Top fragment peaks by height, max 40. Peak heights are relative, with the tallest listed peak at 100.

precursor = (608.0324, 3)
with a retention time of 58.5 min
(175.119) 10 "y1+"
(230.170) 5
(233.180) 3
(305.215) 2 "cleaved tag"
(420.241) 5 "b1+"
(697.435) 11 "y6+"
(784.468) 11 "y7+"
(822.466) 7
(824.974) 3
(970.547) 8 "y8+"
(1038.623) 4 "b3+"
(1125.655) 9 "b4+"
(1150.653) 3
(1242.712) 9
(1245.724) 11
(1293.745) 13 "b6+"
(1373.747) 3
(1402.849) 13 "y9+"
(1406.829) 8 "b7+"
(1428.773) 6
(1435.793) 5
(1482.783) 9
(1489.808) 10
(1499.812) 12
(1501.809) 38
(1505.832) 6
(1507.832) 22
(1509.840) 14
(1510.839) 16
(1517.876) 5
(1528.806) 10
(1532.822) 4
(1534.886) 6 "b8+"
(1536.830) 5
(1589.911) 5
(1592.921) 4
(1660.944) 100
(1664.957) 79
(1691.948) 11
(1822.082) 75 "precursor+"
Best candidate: [TMTpro]-DK[TMTpro]WSPALQIR
Posterior probability: 99%
PTMs: a TMTpro tag on the N-terminus and a TMTpro tag on K2
Molecular formula: C71[13C]14H138N18[15N]4O21
Theoretical neutral mass: 1821.0758 Da
Precursor mass error: -0.2 ppm
Measured neutral mass: 1821.075 Da

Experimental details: Derived from Rattus norvegicus. The sample: material: hippocampus; time: aged (70 weeks old at start); tmt mix: ethanol gavage and water gavage rats; fraction: 14. Digestion was done with trypsin. The spectra were recorded on Q Exactive HF.